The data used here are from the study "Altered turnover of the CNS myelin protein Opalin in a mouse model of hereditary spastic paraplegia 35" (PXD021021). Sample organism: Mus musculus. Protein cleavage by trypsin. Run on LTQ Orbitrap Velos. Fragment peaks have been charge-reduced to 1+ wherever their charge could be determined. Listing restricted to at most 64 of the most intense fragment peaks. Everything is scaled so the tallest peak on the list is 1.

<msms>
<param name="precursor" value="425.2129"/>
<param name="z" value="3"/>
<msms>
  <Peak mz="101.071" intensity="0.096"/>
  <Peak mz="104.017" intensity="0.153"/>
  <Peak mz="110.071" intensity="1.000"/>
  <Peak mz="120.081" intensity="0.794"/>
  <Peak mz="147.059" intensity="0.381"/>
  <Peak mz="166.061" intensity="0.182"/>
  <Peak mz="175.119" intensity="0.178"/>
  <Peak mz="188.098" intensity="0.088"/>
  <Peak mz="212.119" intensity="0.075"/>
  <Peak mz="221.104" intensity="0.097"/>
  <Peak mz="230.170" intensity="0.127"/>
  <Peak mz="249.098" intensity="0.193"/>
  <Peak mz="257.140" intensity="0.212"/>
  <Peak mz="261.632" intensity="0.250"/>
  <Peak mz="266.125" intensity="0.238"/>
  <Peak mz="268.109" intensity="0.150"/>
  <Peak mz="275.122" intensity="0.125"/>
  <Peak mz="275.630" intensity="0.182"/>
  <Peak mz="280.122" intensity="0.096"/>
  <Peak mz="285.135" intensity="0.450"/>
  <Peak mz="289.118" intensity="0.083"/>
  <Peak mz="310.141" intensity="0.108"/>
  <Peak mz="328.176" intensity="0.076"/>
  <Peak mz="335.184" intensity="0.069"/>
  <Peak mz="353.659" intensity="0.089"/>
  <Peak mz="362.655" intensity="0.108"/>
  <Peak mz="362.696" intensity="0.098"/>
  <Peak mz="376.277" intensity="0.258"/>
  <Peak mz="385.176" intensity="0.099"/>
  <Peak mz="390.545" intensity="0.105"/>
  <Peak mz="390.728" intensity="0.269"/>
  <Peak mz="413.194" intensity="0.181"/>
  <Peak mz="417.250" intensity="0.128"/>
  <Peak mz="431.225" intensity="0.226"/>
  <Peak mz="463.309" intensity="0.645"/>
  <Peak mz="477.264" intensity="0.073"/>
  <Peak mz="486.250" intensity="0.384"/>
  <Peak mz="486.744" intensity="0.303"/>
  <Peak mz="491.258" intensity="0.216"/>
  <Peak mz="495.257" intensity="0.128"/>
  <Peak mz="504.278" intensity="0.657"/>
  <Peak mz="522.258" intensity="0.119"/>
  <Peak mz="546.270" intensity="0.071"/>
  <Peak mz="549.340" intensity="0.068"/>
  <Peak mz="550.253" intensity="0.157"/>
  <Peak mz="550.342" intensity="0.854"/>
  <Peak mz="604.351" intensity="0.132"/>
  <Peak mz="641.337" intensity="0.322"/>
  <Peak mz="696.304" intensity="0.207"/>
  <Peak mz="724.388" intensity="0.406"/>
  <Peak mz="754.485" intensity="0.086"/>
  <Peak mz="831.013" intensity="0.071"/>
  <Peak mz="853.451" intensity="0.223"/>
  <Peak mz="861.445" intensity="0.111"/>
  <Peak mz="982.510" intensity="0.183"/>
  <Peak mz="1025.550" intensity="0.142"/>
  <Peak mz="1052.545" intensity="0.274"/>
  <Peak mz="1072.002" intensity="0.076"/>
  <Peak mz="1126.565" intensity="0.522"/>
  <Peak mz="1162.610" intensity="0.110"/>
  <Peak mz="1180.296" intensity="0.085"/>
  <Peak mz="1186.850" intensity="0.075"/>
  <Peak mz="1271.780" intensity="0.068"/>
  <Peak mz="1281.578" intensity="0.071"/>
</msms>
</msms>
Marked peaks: 101.071: immonium Q, 110.071: immonium H, 120.081: immonium F, 230.170: intact tag, 257.140: a2, 266.125: internal HQ, 275.630: b4^2, 285.135: b2, 362.655: b5^2, 362.696: y4^2, 376.277: y1, 413.194: b3, 431.225: y5^2, 463.309: y2, 486.250: y6-H2O^2, 486.744: y6-NH3^2, 495.257: y6^2, 522.258: a4, 550.253: b4, 550.342: y3, 724.388: y4, 861.445: y5, 1126.565: y7
Possible sequences: {"FHQHC[Propionamide]SSK[TMT6plex]": "90%"}
Modifications: propionamide on C5 and a TMT 6/10/11-plex tag on K8 | Formula: C52[13C]4H85N16[15N]O15S | Calculated mass: 1272.6236 Da | Precursor error: -5.3 ppm | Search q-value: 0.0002 | Organism: Mus musculus | Observed mass: 1272.617 Da